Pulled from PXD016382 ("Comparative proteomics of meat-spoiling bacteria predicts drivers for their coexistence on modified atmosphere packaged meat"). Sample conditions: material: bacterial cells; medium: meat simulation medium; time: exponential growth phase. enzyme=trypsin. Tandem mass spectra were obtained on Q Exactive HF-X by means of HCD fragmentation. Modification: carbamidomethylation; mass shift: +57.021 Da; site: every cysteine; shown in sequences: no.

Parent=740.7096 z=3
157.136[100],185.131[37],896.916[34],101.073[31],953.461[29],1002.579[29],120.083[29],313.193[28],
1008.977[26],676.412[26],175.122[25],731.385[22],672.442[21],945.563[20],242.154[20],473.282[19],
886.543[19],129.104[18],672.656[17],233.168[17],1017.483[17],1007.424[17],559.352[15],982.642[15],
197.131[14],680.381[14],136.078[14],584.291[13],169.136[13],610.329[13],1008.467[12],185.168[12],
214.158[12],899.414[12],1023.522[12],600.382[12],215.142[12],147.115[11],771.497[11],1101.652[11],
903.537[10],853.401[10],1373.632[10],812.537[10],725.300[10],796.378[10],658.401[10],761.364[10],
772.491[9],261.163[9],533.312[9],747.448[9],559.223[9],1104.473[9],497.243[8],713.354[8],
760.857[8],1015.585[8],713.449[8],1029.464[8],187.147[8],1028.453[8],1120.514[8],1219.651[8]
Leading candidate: VGGIM[Oxidation]HCFGETEDVLAEVLK
Est. probability: 90%
Mods: oxidation on M5 | Calculated mass: 2219.0602 Da | Precursor error: +21.0 ppm | Bonds covered: 7 of 19 | Measured neutral mass: 2219.107 Da
Peaks accounted for:
157.136[100] [?],185.131[37] [?],896.916[34] [?],101.073[31] [?],953.461[29] [?],1002.579[29] [?],120.083[29] [imm. F],313.193[28] [?],
1008.977[26] [?],676.412[26] [?],175.122[25] [?],731.385[22] [?],672.442[21] [y6],945.563[20] [?],242.154[20] [?],473.282[19] [?],
886.543[19] [y8],129.104[18] [a2],672.656[17] [?],233.168[17] [?],1017.483[17] [?],1007.424[17] [?],559.352[15] [y5],982.642[15] [?],
197.131[14] [?],680.381[14] [?],136.078[14] [?],584.291[13] [?],169.136[13] [?],610.329[13] [?],1008.467[12] [?],185.168[12] [?],
214.158[12] [?],899.414[12] [?],1023.522[12] [?],600.382[12] [?],215.142[12] [?],147.115[11] [y1],771.497[11] [y7],1101.652[11] [?],
903.537[10] [?],853.401[10] [?],1373.632[10] [?],812.537[10] [?],725.300[10] [b13(2+)],796.378[10] [?],658.401[10] [?],761.364[10] [?],
772.491[9] [?],261.163[9] [?],533.312[9] [?],747.448[9] [?],559.223[9] [?],1104.473[9] [b10],497.243[8] [?],713.354[8] [?],
760.857[8] [?],1015.585[8] [y9],713.449[8] [?],1029.464[8] [?],187.147[8] [?],1028.453[8] [?],1120.514[8] [?],1219.651[8] [?]
Likely interfering peptide: AIQLSNAFTDKEWEFFDR (3+, m/z 739.70): 175.122 = y1; 185.131 = b2; 313.193 = b3; 584.291 = y4; 899.414 = y6; 1028.453 = y7